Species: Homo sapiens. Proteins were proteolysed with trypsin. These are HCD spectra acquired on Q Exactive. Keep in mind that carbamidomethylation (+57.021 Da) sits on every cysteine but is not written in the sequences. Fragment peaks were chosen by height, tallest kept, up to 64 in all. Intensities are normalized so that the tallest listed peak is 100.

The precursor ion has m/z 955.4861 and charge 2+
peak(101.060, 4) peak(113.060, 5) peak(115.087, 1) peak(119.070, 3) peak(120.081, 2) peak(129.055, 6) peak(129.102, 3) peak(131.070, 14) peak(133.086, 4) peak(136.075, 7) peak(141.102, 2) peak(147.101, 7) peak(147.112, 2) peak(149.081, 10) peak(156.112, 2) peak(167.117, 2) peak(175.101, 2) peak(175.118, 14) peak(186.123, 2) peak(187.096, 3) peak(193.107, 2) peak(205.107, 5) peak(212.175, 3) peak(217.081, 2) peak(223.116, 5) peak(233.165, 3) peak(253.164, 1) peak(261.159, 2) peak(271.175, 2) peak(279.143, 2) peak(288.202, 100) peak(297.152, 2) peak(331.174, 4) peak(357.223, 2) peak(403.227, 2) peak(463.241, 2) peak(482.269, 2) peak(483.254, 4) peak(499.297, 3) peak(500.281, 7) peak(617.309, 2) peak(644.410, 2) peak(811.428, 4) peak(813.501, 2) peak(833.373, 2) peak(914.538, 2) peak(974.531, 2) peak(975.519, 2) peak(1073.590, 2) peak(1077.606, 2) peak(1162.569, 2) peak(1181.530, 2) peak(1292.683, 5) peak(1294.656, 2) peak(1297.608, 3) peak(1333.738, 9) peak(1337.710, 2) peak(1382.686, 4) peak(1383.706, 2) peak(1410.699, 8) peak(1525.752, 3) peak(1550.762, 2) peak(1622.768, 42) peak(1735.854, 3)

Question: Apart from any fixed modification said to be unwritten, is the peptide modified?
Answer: Yes. To report: deamidation on N14.

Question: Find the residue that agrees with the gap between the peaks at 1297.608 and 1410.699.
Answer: Difference 113.091, in line with leucine or isoleucine (L/I) (residue mass 113.084).

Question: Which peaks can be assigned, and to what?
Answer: 136.075 (imm. Y), 175.118 (y(1)), 217.081 (SE internal), 271.175 (y(2)-17), 288.202 (y(2)), 403.227 (y(3)), 482.269 (y(4)-18), 483.254 (y(4)-17), 500.281 (y(4)), 617.309 (b(5)), 833.373 (b(7)), 914.538 (y(8)), 1077.606 (y(9)), 1297.608 (b(11)), 1382.686 (a(12)), 1410.699 (b(12)), 1622.768 (b(14)), 1735.854 (b(15))

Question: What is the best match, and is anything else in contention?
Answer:
#1 MTLDRSEYTSLIPN[+0.9840]LR - 0.99